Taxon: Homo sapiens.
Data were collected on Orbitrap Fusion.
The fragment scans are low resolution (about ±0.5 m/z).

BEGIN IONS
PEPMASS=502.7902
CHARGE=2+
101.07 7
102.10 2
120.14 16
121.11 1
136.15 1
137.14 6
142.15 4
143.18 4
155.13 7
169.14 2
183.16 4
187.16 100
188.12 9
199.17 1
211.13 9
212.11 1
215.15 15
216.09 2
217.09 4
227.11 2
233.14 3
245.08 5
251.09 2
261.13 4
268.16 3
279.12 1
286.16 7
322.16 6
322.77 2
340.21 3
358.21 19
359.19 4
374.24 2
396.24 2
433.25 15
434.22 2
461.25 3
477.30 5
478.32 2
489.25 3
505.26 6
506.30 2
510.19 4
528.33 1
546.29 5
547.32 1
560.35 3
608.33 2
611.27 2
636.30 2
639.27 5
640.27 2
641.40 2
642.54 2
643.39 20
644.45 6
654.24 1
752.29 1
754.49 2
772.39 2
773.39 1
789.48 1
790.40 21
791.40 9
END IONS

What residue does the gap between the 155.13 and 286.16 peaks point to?
The distance between the peaks is 131.03, which fits the residue mass of methionine (M), 131.04.

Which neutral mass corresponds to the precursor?
(m/z − 1.00728) × 2 = 1003.566 Da.

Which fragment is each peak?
{"immonium F": 120.14, "y1-H2O": 137.14, "y1": 155.13, "a2": 187.16, "b2": 215.15, "y2-H2O": 268.16, "y2": 286.16, "y5(2+)": 322.16, "y3": 433.25, "y3+i": 434.22, "y4": 546.29, "y4+i": 547.32, "y5": 643.39, "y5+i": 644.45, "y6-H2O": 772.39, "y6": 790.40, "y6+i": 791.40}

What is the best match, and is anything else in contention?
TIFPLFMK(+8) - confident, 99%